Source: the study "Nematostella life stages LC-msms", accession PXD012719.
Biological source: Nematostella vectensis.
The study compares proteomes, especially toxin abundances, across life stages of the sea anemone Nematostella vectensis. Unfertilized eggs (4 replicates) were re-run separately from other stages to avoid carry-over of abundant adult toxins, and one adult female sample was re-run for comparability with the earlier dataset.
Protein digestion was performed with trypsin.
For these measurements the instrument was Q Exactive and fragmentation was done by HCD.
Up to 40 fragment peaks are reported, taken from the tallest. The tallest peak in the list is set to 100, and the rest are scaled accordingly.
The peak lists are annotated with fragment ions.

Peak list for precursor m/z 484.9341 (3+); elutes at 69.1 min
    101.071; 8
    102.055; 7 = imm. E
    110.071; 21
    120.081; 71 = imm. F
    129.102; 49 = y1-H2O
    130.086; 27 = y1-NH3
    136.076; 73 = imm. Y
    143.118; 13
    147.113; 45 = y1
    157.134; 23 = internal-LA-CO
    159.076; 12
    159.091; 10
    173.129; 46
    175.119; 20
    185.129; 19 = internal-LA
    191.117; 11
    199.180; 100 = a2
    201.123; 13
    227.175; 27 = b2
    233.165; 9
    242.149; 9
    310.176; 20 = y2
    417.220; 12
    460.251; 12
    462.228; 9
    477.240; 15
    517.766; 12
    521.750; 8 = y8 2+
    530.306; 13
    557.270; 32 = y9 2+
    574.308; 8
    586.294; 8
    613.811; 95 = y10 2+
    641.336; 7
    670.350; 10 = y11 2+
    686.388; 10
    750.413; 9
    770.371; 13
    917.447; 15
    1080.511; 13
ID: LILAANRDEFYK [99%]
Mods: none | Calculated monoisotopic mass: 1451.7773 Da | Error: +2.2 ppm | Share of listed intensity explained: 65% | Backbone bonds with an ion: 6 of 11 | Protein: Transport and Golgi organization protein 2 homolog (NEMVEDRAFT_v1g243974, A7SAI6) | Location: 19-30 | Residues whose order the peaks leave open: A5-F10